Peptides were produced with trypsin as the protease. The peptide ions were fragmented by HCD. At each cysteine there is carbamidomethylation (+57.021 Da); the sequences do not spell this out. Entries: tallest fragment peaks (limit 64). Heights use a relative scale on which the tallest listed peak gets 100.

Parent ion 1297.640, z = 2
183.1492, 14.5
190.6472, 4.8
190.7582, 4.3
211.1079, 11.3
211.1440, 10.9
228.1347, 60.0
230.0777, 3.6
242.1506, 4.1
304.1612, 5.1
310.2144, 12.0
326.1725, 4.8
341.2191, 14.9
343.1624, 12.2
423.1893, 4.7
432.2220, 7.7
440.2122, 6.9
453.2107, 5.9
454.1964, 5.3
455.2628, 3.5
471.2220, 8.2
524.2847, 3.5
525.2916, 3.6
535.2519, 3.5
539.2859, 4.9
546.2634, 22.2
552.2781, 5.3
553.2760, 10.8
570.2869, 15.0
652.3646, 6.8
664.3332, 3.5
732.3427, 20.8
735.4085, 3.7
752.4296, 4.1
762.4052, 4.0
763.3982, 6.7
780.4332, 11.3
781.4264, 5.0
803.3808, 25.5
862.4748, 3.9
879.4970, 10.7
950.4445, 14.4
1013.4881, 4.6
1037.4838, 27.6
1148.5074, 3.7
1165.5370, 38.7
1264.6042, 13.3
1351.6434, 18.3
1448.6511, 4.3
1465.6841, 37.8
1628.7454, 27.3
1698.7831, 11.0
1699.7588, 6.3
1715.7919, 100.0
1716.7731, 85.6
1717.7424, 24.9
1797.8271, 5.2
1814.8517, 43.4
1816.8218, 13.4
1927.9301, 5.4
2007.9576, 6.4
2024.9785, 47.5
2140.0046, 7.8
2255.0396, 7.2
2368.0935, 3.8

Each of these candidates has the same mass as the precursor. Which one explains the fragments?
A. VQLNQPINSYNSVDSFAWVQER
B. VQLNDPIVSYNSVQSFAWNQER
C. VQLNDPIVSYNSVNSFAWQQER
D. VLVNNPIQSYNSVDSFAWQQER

Candidate B. b and y ions matched to peaks: 6 for A, 23 for B, 18 for C and 3 for D.

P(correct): 0.99
Ion assignments: internal PI-CO at 183.1492; b2-NH3 at 211.1079; internal PI at 211.1440; b2 at 228.1347; internal ND at 230.0777; internal QL at 242.1506; y2 at 304.1612; internal PIV at 310.2144; internal DPI at 326.1725; b3 at 341.2191; internal LND at 343.1624; y3 at 432.2220; internal LNDP at 440.2122; b4 at 455.2628; internal QLND at 471.2220; y4 at 546.2634; b5-H2O at 552.2781; b5 at 570.2869; y5 at 732.3427; a7 at 752.4296; b7-H2O at 762.4052; b7-NH3 at 763.3982; b7 at 780.4332; y6 at 803.3808; b8-NH3 at 862.4748; b8 at 879.4970; y7 at 950.4445; y8 at 1037.4838; y9-NH3 at 1148.5074; y9 at 1165.5370; y10 at 1264.6042; y11 at 1351.6434; y12-NH3 at 1448.6511; y12 at 1465.6841; y13 at 1628.7454; y14 at 1715.7919; y15-NH3 at 1797.8271; y15 at 1814.8517; y16 at 1927.9301; y17-NH3 at 2007.9576; y17 at 2024.9785; y18 at 2140.0046